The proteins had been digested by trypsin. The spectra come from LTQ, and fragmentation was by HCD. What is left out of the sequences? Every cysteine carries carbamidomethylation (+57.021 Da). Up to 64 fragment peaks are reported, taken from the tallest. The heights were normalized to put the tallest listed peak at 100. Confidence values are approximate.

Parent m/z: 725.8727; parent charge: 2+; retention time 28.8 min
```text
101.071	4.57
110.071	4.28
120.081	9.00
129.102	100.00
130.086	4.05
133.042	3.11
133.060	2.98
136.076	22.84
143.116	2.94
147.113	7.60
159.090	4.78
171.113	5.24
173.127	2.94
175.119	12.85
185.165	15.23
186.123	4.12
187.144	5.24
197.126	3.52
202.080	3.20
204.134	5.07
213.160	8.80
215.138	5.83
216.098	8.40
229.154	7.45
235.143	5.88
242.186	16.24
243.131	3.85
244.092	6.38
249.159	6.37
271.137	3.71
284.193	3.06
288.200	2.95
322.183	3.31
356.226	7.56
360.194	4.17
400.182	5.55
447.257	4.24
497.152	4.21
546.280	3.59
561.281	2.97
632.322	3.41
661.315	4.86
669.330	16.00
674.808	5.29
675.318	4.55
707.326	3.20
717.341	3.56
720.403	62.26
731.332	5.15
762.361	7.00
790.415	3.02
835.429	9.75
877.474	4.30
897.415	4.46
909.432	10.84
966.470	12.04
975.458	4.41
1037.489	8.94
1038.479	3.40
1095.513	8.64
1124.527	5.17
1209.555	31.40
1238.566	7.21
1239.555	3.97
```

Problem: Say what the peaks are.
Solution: {"120.08": "imm F", "175.12": "y1", "242.19": "b2", "322.18": "y2", "356.23": "b3", "669.33": "y11++", "720.40": "y6", "731.33": "b6", "835.43": "y7", "897.42": "b8-H2O", "966.47": "y8", "1095.51": "y9", "1209.56": "y10"}

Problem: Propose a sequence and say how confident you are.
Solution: IKNEMDPSLTFR - high, 99%